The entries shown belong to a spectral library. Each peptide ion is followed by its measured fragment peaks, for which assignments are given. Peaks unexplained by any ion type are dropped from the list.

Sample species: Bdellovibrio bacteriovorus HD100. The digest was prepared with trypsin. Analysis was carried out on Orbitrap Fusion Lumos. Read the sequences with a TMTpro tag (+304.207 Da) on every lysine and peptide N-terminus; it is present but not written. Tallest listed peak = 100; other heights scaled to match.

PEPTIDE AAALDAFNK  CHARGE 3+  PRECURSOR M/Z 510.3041
(518.324, 100) <b3>, (746.434, 65) <b5>, (565.361, 55) <y2>, (120.080, 40) <F immonium>, (451.319, 35) <y1>
(447.288, 33) <b2>, (817.472, 27) <b6>, (631.408, 22) <b4>, (376.250, 14) <b1>, (305.214, 13) <whole tag>
(548.334, 12) <y2-NH3>, (712.430, 12) <y3>, (229.118, 10) <LD internal>, (300.154, 5) <ALD internal>, (490.330, 4) <a3>
(695.404, 3) <y3-NH3>, (789.477, 3) <a6>, (262.118, 2) <FN internal>, (783.467, 2) <y4>, (898.491, 2) <y5>
(419.295, 2) <a2>, (348.255, 2) <a1>, (603.414, 2) <a4>
Confidence: 99%

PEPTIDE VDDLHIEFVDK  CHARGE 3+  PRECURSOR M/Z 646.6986
(747.417, 100) <b4>, (442.743, 95) <b5++>, (634.335, 75) <b3>, (110.071, 55) <H immonium>, (563.806, 43) <b7++>
(566.344, 40) <y2>, (451.319, 39) <y1>, (941.524, 32) <y5>, (812.481, 28) <y4>, (665.415, 25) <y3>
(499.282, 22) <b6++>, (1054.606, 20) <y6>, (884.473, 12) <b5>, (637.334, 10) <b8++>
Confidence: 99%